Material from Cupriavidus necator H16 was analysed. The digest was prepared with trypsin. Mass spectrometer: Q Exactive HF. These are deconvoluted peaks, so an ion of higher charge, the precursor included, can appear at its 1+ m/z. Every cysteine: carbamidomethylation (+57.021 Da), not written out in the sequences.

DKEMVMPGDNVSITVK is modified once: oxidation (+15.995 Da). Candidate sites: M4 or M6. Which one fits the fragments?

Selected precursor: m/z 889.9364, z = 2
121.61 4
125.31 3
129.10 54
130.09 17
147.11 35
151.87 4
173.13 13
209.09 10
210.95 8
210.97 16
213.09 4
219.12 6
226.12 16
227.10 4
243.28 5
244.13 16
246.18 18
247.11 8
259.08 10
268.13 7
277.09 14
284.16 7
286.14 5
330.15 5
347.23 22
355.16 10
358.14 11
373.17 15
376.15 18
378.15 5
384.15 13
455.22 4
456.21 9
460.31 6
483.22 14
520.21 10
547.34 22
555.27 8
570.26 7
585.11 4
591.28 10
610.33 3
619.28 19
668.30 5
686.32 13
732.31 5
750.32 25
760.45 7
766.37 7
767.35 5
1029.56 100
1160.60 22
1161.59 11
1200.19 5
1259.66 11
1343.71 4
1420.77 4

Ion(s) b5 at 619.28, y11 at 1160.60 and y12 at 1259.66: match for M4, no match for M6. The site turns out to be M4: DKEM[+15.9949]VMPGDNVSITVK.

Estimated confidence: 0.99
Annotation: y1-H2O = 129.10; y1-NH3 = 130.09; y1 = 147.11; internal-M[+15.9949]V-CO = 219.12; b2-H2O = 226.12; b2-NH3 = 227.10; b2 = 244.13; y2 = 246.18; internal-M[+15.9949]V = 247.11; internal-EM[+15.9949]-H2O = 259.08; internal-EM[+15.9949] = 277.09; y3 = 347.23; b3-H2O = 355.16; internal-EM[+15.9949]V-H2O = 358.14; b3 = 373.17; internal-EM[+15.9949]V = 376.15; internal-M[+15.9949]VM = 378.15; internal-PGDN = 384.15; y4 = 460.31; internal-PGDNV = 483.22; b4 = 520.21; y5 = 547.34; b5-CH4SO = 555.27; internal-PGDNVS = 570.26; a5 = 591.28; b5 = 619.28; b6-CH4SO = 686.32; b6-H2O = 732.31; b6 = 750.32; y7 = 760.45; b14++ = 767.35; y10 = 1029.56; y11 = 1160.60; y12 = 1259.66